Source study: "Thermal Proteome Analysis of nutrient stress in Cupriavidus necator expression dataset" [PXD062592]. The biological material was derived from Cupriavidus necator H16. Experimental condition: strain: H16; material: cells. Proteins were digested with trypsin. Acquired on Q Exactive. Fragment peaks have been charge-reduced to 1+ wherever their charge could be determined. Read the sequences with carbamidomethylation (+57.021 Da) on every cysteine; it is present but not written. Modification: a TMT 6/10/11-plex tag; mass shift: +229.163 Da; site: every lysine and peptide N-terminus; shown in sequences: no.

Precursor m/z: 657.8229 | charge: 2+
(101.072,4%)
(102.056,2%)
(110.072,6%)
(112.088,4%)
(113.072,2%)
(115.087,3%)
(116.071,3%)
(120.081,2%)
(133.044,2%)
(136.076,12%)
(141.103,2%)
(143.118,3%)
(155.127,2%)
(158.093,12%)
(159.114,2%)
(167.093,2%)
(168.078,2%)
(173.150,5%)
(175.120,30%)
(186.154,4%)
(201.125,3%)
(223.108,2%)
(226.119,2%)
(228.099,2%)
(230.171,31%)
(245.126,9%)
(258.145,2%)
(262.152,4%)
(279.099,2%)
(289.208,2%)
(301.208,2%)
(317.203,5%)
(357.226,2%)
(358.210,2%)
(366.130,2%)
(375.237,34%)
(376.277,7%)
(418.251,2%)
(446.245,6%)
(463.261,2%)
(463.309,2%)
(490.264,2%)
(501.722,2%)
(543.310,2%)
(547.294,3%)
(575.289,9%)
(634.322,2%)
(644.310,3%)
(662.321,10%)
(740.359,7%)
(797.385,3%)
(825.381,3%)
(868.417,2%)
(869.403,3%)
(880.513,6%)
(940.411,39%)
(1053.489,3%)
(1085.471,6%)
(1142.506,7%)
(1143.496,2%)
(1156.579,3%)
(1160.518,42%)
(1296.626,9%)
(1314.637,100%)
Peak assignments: immonium E (102.056), immonium R-NH3 (112.088), immonium Y (136.076), y1-NH3 (158.093), y1 (175.120), internal LS (201.125), whole tag (230.171), y2-NH3 (245.126), y2 (262.152), internal YD (279.099), a1 (289.208), b1 (317.203), y3-H2O (357.226), y3-NH3 (358.210), internal SYD (366.130), y3 (375.237), a2 (418.251), b2 (446.245), y4 (490.264), a3 (547.294), b3 (575.289), a4 (634.322), b4-H2O (644.310), b4 (662.321), y6 (740.359), a5 (797.385), b5 (825.381), y7 (869.403), b6 (940.411), b7 (1053.489), p (1314.637)
ID: SEESYDLSR (0.99)
Mods: only the fixed ones
Theoretical neutral mass: 1313.6302 Da
Mass error: +0.8 ppm
Intensity explained: 71%
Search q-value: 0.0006
Protein's organism: Cupriavidus necator
Neutral mass: 1313.631 Da
Termini: one end was not made by the enzyme
Order not shown by the fragments: none